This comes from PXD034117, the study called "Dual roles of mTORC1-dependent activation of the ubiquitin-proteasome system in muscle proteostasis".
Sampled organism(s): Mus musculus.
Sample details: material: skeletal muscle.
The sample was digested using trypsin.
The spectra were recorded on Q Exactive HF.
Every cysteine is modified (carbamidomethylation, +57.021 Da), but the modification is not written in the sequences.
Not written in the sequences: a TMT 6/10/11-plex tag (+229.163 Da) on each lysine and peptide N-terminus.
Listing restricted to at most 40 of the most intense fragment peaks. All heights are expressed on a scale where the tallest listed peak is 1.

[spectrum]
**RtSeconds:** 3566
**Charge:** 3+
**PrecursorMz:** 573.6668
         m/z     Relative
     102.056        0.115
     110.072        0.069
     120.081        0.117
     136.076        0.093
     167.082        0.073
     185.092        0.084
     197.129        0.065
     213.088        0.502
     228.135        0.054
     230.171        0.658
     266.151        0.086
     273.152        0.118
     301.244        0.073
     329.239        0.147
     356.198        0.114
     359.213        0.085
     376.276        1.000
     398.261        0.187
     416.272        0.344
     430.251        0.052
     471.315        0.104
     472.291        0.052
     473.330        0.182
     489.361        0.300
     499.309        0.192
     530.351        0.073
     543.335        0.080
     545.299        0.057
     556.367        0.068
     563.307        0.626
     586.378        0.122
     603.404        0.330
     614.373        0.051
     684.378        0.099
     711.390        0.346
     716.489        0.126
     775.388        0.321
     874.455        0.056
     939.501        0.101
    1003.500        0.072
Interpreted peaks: y_1 376.276; intact tag 230.171; b_3 563.307; internal-PD 213.088; b_5-CH4SO 711.390; b_2 416.272; y_3 603.404; b_5 775.388; y_2 489.361; b_3-CH4SO 499.309; b_2-H2O 398.261; b_1 329.239; y_4 716.489; y_3-NH3 586.378; imm E 102.056; b_7-CH4SO 939.501; internal-PD-CO 185.092; a_1 301.244; b_7 1003.500; b_3-H2O 545.299; b_6 874.455; internal-LN 228.135
Candidate: VSM[+15.9949]PDVELNLK (firm)
Monoisotopic mass: 1717.9690 Da
Error: +5.6 ppm
Share of listed intensity explained: 79%
Bonds covered: 9 of 10
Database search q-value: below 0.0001
From protein: AHNAK nucleoprotein (Ahnak, E9Q616)
Protein positions: 3143-3153
Organism: Mus musculus